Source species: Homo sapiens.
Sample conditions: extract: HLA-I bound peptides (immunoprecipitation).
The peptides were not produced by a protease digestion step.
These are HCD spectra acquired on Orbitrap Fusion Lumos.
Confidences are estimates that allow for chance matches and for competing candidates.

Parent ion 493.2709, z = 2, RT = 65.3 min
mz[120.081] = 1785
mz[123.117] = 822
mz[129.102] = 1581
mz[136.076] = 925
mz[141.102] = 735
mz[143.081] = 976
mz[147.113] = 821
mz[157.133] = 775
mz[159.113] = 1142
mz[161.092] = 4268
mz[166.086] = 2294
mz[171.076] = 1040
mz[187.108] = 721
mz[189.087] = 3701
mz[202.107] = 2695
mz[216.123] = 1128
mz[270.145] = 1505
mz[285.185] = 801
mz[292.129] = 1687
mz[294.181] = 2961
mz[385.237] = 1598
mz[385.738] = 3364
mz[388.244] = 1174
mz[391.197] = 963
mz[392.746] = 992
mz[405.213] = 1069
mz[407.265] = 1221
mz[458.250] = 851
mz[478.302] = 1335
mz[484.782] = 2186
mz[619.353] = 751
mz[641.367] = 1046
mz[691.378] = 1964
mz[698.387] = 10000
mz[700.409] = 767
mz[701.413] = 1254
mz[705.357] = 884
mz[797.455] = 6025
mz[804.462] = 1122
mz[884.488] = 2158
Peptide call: TSVGYAIFK
Est. probability: 99%
Chemical formula: C47H72N10O13 | Theoretical neutral mass: 984.5280 Da | Precursor mass error: -0.8 ppm | Intensity explained: 63% | Bonds covered: 8 of 8 | From protein: Nucleolar protein 58 (NOP58, Q9Y2X3) | Location: 7-15 | Order not shown by the fragments: none
Marked peaks:
mz[120.081] = 1785 <immonium F>
mz[123.117] = 822 <n/a>
mz[129.102] = 1581 <y(1)-H2O>
mz[136.076] = 925 <immonium Y>
mz[141.102] = 735 <n/a>
mz[143.081] = 976 <n/a>
mz[147.113] = 821 <y(1)>
mz[157.133] = 775 <n/a>
mz[159.113] = 1142 <int(SV-CO)>
mz[161.092] = 4268 <a(2)>
mz[166.086] = 2294 <n/a>
mz[171.076] = 1040 <b(2)-H2O>
mz[187.108] = 721 <int(SV)>
mz[189.087] = 3701 <b(2)>
mz[202.107] = 2695 <n/a>
mz[216.123] = 1128 <n/a>
mz[270.145] = 1505 <b(3)-H2O>
mz[285.185] = 801 <n/a>
mz[292.129] = 1687 <int(GYA)>
mz[294.181] = 2961 <y(2)>
mz[385.237] = 1598 <n/a>
mz[385.738] = 3364 <n/a>
mz[388.244] = 1174 <n/a>
mz[391.197] = 963 <int(VGYA)>
mz[392.746] = 992 <n/a>
mz[405.213] = 1069 <int(GYAI)>
mz[407.265] = 1221 <y(3)>
mz[458.250] = 851 <n/a>
mz[478.302] = 1335 <y(4)>
mz[484.782] = 2186 <n/a>
mz[619.353] = 751 <n/a>
mz[641.367] = 1046 <y(5)>
mz[691.378] = 1964 <n/a>
mz[698.387] = 10000 <y(6)>
mz[700.409] = 767 <n/a>
mz[701.413] = 1254 <n/a>
mz[705.357] = 884 <n/a>
mz[797.455] = 6025 <y(7)>
mz[804.462] = 1122 <n/a>
mz[884.488] = 2158 <y(8)>